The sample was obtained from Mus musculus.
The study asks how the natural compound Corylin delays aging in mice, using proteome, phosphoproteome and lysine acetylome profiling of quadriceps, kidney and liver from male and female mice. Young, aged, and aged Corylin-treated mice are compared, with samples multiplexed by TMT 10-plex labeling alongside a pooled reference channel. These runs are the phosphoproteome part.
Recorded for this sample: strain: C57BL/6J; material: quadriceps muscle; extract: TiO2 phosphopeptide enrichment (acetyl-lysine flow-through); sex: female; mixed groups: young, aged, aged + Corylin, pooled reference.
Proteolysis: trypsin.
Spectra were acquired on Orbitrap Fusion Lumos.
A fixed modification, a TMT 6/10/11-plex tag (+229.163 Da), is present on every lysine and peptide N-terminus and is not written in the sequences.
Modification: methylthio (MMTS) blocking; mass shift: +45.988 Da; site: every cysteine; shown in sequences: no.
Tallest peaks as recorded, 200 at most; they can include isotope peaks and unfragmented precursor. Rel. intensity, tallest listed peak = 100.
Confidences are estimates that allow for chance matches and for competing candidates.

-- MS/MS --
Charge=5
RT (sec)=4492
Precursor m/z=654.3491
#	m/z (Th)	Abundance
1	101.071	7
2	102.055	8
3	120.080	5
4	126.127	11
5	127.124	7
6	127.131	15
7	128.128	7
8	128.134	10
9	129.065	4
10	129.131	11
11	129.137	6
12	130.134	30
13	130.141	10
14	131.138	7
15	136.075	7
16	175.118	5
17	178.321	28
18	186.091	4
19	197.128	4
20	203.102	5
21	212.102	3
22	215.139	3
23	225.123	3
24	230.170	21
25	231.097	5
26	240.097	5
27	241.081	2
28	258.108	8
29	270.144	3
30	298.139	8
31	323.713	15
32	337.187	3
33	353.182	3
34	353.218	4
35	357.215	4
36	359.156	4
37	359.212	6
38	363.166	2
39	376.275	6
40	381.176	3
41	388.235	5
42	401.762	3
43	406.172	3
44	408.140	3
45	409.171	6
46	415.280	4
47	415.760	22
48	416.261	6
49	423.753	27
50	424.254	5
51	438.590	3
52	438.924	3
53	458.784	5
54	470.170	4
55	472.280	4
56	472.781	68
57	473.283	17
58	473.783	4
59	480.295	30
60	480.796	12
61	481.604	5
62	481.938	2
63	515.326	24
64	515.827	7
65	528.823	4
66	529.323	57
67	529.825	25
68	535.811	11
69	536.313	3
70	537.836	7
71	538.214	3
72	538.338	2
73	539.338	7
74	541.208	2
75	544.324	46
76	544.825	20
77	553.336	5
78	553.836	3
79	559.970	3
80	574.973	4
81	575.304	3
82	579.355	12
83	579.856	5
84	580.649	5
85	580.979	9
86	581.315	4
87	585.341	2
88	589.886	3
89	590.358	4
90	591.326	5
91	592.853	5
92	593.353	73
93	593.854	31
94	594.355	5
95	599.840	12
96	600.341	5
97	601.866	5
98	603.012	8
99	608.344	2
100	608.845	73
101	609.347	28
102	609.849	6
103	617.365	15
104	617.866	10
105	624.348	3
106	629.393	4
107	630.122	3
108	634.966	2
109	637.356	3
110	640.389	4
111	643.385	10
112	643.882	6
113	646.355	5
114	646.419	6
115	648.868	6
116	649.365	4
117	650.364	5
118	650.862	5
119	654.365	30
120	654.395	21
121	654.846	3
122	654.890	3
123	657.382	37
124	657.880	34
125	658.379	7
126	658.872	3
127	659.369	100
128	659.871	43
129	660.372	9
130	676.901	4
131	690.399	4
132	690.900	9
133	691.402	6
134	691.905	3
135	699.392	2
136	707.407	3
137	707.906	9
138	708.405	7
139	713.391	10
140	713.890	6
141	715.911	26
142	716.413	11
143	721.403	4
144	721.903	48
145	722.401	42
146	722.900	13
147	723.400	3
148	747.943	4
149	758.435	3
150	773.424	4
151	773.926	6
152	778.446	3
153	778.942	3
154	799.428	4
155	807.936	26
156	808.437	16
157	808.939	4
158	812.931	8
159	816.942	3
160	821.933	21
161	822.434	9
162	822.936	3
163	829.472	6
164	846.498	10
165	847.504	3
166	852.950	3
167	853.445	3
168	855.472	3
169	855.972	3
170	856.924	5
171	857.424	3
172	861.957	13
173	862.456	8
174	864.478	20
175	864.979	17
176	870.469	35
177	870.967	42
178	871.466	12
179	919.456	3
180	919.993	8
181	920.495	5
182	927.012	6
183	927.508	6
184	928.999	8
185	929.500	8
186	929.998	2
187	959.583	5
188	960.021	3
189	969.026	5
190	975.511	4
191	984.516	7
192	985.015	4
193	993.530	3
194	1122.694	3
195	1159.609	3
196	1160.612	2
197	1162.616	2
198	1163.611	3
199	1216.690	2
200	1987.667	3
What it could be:
1) ENKNLQQEIS[Phospho]DLTEQIAEGGKR	99%
PTMs: phosphorylation on S10; Theoretical neutral mass: 3266.7116 Da; Mass error: -0.8 ppm; Explained intensity: 71%; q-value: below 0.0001; Order taken from the database: N2-K3, G19-K21
Assignments:
101.071,imm(Q)
102.055,imm(E)
126.127,reporter
127.124,reporter
127.131,reporter
128.128,reporter
128.134,reporter
129.131,reporter
129.137,reporter
130.134,reporter
130.141,reporter
131.138,reporter
175.118,y1
197.128,internal LT-H2O
203.102,internal TE-CO
215.139,internal LT
230.170,whole tag
231.097,internal TE
240.097,internal QE-H2O
258.108,internal QE
323.713,y4(2+)
359.156,internal TEQ
359.212,b1
388.235,y5(2+)
415.760,b3(2+)
416.261,b3(2+) M+1
423.753,y6(2+)
424.254,y6(2+) M+1
472.781,b4(2+)
473.283,b4(2+) M+1
473.783,b4(2+) M+2
480.295,y7(2+)
480.796,y7(2+) M+1
529.323,b5(2+)
529.825,b5(2+) M+1
535.811,y8-NH3(2+)
536.313,y8-NH3(2+) M+1
544.324,y8(2+)
544.825,y8(2+) M+1
593.353,b6(2+)
593.854,b6(2+) M+1
594.355,b6(2+) M+2
599.840,y9-H2O(2+)
600.341,y9-H2O(2+) M+1
608.845,y9(2+)
609.347,y9(2+) M+1
609.849,y9(2+) M+2
629.393,y4-NH3
646.419,y4
648.868,b7-NH3(2+)
649.365,b7-NH3(2+) M+1
650.364,y10-H2O(2+)
650.862,y10-NH3(2+)
657.382,b7(2+)
657.880,b7(2+) M+1
658.379,b7(2+) M+2
659.369,y10(2+)
659.871,y10(2+) M+1
660.372,y10(2+) M+2
713.391,b8-NH3(2+)
713.890,b8-NH3(2+) M+1
715.911,y11(2+)
716.413,y11(2+) M+1
721.903,b8(2+)
722.401,b8(2+) M+1
722.900,b8(2+) M+2
723.400,b8(2+) M+3
758.435,y5-NH3
773.424,y12(2+)
773.926,y12(2+) M+1
778.446,b9(2+)
778.942,b9(2+) M+1
807.936,y13-H3PO4(2+)
808.437,y13-H3PO4(2+) M+1
808.939,y13-H3PO4(2+) M+2
829.472,y6-NH3
846.498,y6
847.504,y6 M+1
856.924,y13(2+)
857.424,y13(2+) M+1
864.478,y14-H3PO4(2+)
864.979,y14-H3PO4(2+) M+1
870.469,b11-H3PO4(2+)
870.967,b11-H3PO4(2+) M+1
871.466,b11-H3PO4(2+) M+2
919.456,b11(2+)
927.012,b12-H3PO4(2+)
927.508,b12-H3PO4(2+) M+1
928.999,y15-H3PO4(2+)
929.500,y15-H3PO4(2+) M+1
929.998,y15-H3PO4(2+) M+2
959.583,y7
1216.690,y9